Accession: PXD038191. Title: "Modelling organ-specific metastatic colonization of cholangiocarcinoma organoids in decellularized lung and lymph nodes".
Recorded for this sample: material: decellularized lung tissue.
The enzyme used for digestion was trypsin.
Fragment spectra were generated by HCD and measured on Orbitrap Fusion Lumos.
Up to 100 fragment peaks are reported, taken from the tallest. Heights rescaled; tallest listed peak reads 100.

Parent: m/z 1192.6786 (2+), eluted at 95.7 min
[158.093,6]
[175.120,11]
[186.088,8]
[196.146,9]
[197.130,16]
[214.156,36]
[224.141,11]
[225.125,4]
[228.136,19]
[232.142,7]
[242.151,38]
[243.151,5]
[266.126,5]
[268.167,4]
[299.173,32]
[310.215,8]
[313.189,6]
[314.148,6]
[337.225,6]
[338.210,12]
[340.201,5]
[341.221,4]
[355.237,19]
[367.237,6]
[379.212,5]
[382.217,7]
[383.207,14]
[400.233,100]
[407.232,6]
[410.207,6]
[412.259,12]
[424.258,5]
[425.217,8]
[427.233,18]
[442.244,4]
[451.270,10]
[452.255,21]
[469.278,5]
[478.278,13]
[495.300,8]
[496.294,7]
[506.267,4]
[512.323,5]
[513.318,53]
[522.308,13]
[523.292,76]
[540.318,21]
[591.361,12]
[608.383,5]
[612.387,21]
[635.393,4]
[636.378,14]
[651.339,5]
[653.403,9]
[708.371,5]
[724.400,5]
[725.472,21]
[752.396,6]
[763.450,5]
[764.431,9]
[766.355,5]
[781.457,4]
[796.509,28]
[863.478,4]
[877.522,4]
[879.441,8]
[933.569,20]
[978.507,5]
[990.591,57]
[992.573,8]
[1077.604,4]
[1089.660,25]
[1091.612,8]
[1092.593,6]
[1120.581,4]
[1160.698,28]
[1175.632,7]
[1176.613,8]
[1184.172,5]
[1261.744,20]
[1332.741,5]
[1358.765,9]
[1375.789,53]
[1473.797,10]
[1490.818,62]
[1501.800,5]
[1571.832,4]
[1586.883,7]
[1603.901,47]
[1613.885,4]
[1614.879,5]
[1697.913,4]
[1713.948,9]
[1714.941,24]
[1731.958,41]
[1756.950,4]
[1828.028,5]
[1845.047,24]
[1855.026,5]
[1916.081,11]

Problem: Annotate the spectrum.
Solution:
mz,ion
400.233,y4
523.292,b5-NH3
1490.818,y15
990.591,y10
1375.789,y14
513.318,y5
1603.901,y16
1731.958,y17
242.151,b2
214.156,a2
299.173,int INA
1160.698,y12
796.509,y8
1089.660,y11
1845.047,y18
1714.941,y17-NH3
725.472,y7
612.387,y6
452.255,b4-NH3
540.318,b5
1261.744,y13
933.569,y9
355.237,b3
228.136,int IN
427.233,int NALQ
383.207,y4-NH3
636.378,b6-NH3
522.308,b5-H2O
338.210,b3-NH3
412.259,int LINA
1916.081,y19
224.141,b2-H2O
175.120,y1
1473.797,y15-NH3
451.270,b4-H2O
764.431,b7-NH3
1358.765,y14-NH3
1713.948,y17-H2O
653.403,b6
310.215,int VLP
186.088,int NA
232.142,y2
496.294,y5-NH3
1586.883,y16-NH3
158.093,y1-NH3
313.189,int ALQ
337.225,b3-H2O
1828.028,y18-NH3
763.450,b7-H2O
1855.026,b18-NH3
379.212,int GHAL
512.323,a5
1184.172,prec-NH3++
469.278,b4
266.126,int GHA
781.457,b7
877.522,b8-NH3
225.125,b2-NH3
1571.832,b15-NH3
635.393,b6-H2O
341.221,int LIN

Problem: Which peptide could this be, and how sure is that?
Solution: QLINALQIN[+0.9840]NTAVGHALVLPAGR
Certainty: 99%

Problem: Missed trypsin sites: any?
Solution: No missed cleavages.

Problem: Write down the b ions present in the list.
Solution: b2, b3, b4, b5, b6 and b7.